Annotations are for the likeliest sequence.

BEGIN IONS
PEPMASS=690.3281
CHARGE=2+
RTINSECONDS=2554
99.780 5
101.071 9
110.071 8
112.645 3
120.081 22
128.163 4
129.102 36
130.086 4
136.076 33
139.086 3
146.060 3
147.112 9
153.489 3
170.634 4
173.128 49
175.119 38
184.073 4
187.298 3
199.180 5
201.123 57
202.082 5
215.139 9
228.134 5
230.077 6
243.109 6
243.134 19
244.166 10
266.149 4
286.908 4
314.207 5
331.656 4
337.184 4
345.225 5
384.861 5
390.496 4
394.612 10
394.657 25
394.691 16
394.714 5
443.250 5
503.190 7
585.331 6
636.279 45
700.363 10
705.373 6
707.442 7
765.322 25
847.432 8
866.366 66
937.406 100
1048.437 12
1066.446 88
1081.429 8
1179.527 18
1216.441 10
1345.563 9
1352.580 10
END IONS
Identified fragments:
* 175.119 = y1
* 636.279 = y5
* 765.322 = y6
* 866.366 = y7
* 937.406 = y8
* 1066.446 = y9
* 1179.527 = y10
* 201.123 = b2
* 314.207 = b3
* 443.250 = b4
* 1048.437 = y9-H2O
* 173.128 = a2
* 215.139 = internal-IE-CO
* 243.134 = internal-IE
* 101.071 = immonium Q
Top hit: SLIEATESMQDR (confident, 99%)
Molecular formula: C55H94N16O23S | Error: +1.3 ppm | Bonds covered: 7 of 11 | Protein: Prominin (Prom) protein (G4VDS9) | Location: 234-245 | Order not shown by the fragments: S1-L2, S8-D11

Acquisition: Organism(s): Schistosoma mansoni. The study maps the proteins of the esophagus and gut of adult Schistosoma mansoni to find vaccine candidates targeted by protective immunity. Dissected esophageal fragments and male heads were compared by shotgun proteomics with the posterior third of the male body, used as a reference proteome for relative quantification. The sample: material: esophageal fragment; time: adult, 45 days after mouse infection. Cleavage enzyme: trypsin.